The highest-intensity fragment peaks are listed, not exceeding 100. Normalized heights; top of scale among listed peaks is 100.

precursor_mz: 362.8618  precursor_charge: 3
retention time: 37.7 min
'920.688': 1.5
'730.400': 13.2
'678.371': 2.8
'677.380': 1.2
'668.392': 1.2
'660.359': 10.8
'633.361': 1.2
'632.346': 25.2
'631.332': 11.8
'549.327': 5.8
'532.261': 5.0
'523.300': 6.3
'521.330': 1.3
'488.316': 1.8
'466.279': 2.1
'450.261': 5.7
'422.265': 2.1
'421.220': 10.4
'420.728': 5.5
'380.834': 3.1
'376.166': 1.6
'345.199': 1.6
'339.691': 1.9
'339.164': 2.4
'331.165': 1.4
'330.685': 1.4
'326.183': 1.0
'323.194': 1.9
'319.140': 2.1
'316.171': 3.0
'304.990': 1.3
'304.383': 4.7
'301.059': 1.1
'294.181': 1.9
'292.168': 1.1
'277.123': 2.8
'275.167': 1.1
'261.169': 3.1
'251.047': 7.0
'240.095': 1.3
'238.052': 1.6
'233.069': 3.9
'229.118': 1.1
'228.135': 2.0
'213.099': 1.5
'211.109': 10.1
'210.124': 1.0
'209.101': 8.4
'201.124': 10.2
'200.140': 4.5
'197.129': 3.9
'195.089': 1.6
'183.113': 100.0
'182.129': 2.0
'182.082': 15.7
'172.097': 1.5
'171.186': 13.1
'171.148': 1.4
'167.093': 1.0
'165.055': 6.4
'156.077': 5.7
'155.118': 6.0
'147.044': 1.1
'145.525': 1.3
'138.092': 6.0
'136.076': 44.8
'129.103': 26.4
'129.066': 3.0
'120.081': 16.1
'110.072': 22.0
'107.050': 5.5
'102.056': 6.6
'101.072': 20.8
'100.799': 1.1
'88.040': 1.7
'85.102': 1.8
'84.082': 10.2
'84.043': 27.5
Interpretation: EVQVVRGHY [firm]
Molecular formula: C48H75N15O14 | Monoisotopic mass: 1085.5618 Da | Precursor mass error: +1.6 ppm | Bond coverage: 7 of 8 | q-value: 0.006 | Measured neutral mass: 1085.564 Da
What each peak is:
y1 182.082
y2 319.140
y3 376.166
y4 532.261
y5 631.332
y5(2+) 316.171
y6 730.400
b2 229.118
y7-NH3(2+) 421.220
b2-H2O 211.109
b3-H2O 339.164
a1 102.056
a2 201.124
internal VRGH 450.261
imm E-H2O 84.043
imm Q 101.072
imm H 110.072
imm Y 136.076

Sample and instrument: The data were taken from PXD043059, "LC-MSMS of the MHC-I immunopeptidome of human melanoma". Origin (species): Homo sapiens. The sample: extract: MHC class I immunoprecipitated peptides. Prep note: protease digestion skipped. These spectra were measured on orbitrap.